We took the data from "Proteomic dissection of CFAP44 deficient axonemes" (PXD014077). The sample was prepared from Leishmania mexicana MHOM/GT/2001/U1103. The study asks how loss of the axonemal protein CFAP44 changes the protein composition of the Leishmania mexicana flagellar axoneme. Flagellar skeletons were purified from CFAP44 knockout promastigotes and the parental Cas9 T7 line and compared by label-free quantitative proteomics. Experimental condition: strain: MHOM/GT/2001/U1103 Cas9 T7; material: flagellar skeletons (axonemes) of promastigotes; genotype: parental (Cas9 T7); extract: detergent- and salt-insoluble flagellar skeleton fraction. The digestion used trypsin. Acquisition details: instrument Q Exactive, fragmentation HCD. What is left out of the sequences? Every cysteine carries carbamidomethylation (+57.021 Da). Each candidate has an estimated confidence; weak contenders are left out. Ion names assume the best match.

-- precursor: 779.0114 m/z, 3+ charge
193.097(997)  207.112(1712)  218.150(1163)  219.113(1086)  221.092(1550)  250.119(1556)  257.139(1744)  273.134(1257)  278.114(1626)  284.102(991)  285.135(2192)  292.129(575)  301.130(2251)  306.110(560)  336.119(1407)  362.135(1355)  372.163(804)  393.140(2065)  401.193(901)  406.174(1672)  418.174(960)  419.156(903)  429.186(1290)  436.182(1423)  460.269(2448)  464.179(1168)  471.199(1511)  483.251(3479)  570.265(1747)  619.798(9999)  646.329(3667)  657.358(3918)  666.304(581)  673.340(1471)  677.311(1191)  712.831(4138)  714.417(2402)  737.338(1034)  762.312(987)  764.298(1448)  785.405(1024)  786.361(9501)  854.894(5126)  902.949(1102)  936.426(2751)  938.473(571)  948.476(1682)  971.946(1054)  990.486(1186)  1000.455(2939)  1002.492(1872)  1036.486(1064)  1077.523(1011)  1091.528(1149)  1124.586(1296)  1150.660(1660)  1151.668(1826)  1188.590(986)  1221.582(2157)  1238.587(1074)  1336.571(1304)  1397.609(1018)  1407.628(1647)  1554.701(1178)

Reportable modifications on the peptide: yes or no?
Negative.

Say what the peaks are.
* 619.798 = y10++
* 786.361 = y13++
* 854.894 = y14++
* 712.831 = y12++
* 646.329 = y5+
* 483.251 = y7++
* 1000.455 = y17++
* 936.426 = y15++
* 460.269 = y3+
* 301.130 = int. YH
* 285.135 = int. HF
* 393.140 = b4+
* 257.139 = int. HF-CO
* 948.476 = y7-NH3+
* 1407.628 = y12-NH3+
* 278.114 = int. GYG
* 221.092 = int. GY
* 471.199 = int. HFAD
* 764.298 = b7+
* 436.182 = a5+
* 336.119 = b3+
* 429.186 = int. GAYH
* 273.134 = int. YH-CO
* 677.311 = y11++
* 1554.701 = y13-NH3+
* 464.179 = b5+
* 219.113 = int. FA
* 1238.587 = y10+
* 971.946 = y16++
* 785.405 = y6-NH3+
* 193.097 = int. GY-CO
* 292.129 = int. YGA

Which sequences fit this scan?
DGYGAYHFADGSEYRGEWVR
Reliability: near certain

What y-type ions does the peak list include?
y3, y5, y7, y10, y11, y12, y13, y14, y15, y16 and y17.

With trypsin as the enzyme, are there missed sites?
n = 1; after R15.

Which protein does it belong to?
MORN repeat-containing protein (LMXM_03_0970, E9AJY1), residues 234 to 253.